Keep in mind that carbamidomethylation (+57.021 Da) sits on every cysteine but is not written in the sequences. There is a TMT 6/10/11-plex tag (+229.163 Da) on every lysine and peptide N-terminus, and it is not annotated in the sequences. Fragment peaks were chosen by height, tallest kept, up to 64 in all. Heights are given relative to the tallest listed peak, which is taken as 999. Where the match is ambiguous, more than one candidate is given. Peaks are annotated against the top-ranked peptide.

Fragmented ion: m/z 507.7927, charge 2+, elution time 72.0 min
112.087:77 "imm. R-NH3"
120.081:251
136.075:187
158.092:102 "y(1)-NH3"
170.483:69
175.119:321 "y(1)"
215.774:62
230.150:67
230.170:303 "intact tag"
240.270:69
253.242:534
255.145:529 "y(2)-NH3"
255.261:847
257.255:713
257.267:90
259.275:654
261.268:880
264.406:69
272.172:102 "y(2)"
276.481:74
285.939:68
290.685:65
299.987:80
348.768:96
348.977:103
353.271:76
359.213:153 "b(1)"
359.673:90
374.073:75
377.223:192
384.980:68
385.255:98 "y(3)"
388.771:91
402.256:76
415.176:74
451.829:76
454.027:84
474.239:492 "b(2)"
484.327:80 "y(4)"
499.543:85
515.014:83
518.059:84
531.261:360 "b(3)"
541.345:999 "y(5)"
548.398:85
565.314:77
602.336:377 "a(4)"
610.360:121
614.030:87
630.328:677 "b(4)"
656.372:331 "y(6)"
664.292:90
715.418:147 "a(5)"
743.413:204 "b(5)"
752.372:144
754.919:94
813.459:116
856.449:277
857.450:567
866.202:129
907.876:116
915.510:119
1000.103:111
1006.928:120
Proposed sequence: EN(deam)GVLPR (confident, 99%)
Chemical formula: C41[13C]4H76N11[15N]O14
Theoretical neutral mass: 1013.5708 Da
Precursor mass error: -0.0 ppm
Matched intensity: 39%
Bonds covered: 6 of 6
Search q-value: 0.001
Residues the ladder does not order: none

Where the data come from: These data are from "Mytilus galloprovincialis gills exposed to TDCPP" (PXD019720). The analysed material came from Mytilus galloprovincialis. Recorded for this sample: run type: fraction series; material: gills; mixed conditions: control, solvent control (acetone) and TDCPP 10 µg/L at 7 and 28 days; extract: high pH reversed-phase peptide fraction; fraction: fraction 1. Proteolysis: trypsin. Run on LTQ Orbitrap Elite.